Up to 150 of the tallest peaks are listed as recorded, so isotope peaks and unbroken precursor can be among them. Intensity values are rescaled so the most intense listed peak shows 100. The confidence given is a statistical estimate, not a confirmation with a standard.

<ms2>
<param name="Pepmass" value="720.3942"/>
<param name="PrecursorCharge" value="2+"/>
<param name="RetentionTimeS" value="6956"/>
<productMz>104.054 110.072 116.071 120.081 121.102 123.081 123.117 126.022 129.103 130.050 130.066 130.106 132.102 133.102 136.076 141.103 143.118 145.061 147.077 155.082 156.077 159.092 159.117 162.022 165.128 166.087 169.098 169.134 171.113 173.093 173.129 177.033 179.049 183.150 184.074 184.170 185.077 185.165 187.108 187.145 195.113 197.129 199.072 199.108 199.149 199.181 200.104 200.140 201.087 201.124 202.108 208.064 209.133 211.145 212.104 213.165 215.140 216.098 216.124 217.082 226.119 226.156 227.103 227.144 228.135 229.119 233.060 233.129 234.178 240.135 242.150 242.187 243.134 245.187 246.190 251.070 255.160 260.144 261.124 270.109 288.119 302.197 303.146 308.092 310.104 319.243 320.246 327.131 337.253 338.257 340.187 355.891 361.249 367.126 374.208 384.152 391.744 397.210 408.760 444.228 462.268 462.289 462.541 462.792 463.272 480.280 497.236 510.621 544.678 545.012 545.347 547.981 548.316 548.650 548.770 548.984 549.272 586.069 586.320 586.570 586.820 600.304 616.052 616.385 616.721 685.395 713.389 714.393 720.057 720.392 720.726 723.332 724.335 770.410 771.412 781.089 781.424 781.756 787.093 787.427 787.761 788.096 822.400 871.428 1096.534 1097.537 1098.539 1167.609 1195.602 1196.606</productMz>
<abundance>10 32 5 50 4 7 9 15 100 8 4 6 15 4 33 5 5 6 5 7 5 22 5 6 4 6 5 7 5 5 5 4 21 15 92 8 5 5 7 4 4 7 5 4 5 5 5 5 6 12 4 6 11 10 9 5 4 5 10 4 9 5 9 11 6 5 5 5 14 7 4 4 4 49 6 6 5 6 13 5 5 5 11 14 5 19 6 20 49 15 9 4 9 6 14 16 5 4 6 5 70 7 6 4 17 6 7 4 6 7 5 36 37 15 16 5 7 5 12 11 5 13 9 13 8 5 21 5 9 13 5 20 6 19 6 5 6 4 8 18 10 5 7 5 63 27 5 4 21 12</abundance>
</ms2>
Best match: YPIPELGPNDVLL, probability 99%
Mods: none; Formula: C68H106N14O20; Explained intensity: 20%; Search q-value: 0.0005; Precursor neutral mass: 1438.774 Da; Order taken from the database: Y1-P2, P4-E5, P8-D10
Ion assignments:
132.102  y1
245.187  y2
261.124  b2
374.208  b3
600.304  b5
713.389  b6
770.410  b7
1096.534  b10
1195.602  b11
233.129  a2
685.395  a6
1167.609  a11
720.392  precursor++
136.076  imm. Y
246.190  y2 isotope
714.393  b6 isotope
771.412  b7 isotope
1097.537  b10 isotope
1098.539  b10 2nd isotope
1196.606  b11 isotope

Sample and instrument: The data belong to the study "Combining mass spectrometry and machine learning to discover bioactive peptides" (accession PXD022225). Organism(s): Mus musculus. The sample: material: liver; strain: C57BL/KS; genotype: Lepr db/+; health: lean control; time: age 15 weeks. Peptides analyzed as is, no protease digest. Dissociation method: HCD.